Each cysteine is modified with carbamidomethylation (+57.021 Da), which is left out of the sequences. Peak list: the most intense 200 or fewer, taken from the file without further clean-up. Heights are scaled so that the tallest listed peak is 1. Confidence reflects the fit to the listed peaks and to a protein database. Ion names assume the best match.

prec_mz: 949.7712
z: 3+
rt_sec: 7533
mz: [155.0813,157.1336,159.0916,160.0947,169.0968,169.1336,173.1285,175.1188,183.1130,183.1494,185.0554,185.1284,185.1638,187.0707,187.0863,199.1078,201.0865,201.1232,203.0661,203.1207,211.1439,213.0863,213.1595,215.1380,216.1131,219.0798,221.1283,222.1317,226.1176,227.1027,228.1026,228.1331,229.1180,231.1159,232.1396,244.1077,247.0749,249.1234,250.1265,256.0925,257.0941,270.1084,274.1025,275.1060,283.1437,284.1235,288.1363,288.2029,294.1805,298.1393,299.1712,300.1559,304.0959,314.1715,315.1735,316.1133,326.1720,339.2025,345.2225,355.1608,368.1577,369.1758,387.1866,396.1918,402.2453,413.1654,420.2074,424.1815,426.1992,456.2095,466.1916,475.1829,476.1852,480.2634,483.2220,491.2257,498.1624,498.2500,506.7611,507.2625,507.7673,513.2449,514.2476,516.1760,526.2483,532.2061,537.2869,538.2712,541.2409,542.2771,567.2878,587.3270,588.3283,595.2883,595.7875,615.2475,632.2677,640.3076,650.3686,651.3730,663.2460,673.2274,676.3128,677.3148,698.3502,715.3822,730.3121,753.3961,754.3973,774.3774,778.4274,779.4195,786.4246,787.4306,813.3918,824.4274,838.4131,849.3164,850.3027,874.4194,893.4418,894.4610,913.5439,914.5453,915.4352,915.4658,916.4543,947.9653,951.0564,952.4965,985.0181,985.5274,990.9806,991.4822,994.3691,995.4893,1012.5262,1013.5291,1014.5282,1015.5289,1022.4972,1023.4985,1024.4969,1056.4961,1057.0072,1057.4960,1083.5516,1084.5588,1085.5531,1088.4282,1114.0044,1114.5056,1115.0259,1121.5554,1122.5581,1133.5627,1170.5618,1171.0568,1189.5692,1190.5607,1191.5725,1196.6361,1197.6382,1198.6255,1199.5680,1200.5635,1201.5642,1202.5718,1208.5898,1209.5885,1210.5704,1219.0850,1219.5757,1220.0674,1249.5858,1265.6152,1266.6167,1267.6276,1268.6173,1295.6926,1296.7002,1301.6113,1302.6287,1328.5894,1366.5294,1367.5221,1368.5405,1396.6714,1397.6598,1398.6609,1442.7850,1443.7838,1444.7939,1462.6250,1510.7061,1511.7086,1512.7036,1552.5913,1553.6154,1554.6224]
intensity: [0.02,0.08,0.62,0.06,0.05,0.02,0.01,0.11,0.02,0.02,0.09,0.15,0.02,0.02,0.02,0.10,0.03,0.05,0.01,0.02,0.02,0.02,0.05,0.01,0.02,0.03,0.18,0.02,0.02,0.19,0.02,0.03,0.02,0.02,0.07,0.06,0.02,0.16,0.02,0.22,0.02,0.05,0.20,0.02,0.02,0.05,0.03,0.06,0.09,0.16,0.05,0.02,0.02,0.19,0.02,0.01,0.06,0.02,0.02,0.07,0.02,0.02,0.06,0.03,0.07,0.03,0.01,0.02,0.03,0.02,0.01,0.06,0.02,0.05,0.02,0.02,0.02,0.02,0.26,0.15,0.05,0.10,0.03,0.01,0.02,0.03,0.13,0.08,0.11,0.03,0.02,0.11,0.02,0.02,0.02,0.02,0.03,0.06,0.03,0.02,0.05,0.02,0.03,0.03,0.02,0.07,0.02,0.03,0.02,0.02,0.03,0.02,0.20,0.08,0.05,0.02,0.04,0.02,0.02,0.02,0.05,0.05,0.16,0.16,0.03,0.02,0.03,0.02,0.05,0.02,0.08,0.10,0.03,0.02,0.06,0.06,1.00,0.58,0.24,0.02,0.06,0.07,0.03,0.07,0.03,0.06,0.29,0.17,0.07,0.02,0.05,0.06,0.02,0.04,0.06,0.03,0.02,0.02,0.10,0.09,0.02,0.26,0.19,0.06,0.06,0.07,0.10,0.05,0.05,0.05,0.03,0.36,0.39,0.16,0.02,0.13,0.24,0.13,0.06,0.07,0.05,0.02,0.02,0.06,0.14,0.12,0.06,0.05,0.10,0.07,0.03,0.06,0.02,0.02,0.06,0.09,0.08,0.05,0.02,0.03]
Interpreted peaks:
mz,ion
175.1188,y1+
232.1396,y2+
345.2225,y3+
402.2453,y4+
587.3270,y6+
715.3822,y7+
786.4246,y8+
915.4658,y9+
1012.5262,y10+
506.7611,y10++
1083.5516,y11+
542.2771,y11++
1196.6361,y12+
1295.6926,y13+
247.0749,b2+
304.0959,b3+
516.1760,b5+
663.2460,b6+
849.3164,b8+
1366.5294,b13+
1552.5913,b14+
698.3502,y7-NH3+
995.4893,y10-NH3+
498.2500,y10-NH3++
990.9806,y19-H2O++
498.1624,b5-H2O+
994.3691,b9-H2O+
219.0798,a2+
228.1331,internal GLG
270.1084,internal GPD
298.1393,internal PEA
299.1712,internal QGL
355.1608,internal PEAG
369.1758,internal APEA
426.1992,internal PEAQ
475.1829,internal PDFD
483.2220,internal PEAQG
541.2409,internal PEAGW
640.3076,internal PEAGWV
159.0916,imm W
160.0947,imm W isotope
476.1852,internal PDFD isotope
507.2625,y10++ isotope
507.7673,y10++ 2nd isotope
588.3283,y6+ isotope
787.4306,y8+ isotope
991.4822,y19-H2O++ isotope
1013.5291,y10+ isotope
1014.5282,y10+ 2nd isotope
1015.5289,y10+ 3rd isotope
1084.5588,y11+ isotope
1085.5531,y11+ 2nd isotope
1197.6382,y12+ isotope
1296.7002,y13+ isotope
1367.5221,b13+ isotope
Potential peptides:
1. DMGPDFDAYPEAGWVLAPEAQGQGLGR (90%)
Calculated monoisotopic mass: 2846.2970 Da; Share of listed intensity explained: 44%; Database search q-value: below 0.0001; Protein's organism: Ruegeria pomeroyi

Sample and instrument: Species listed for the study: Alteromonas macleodii and Ruegeria pomeroyi DSS-3. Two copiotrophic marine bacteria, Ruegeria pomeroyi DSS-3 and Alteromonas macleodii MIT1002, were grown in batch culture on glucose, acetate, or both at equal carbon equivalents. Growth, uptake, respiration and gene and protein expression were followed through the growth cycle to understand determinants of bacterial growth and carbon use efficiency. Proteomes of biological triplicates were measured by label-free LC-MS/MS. Conditions of this sample: strain: DSS-3; material: cells; medium: acetate. Protease for the digest: trypsin. Note that the instrument was Orbitrap Fusion.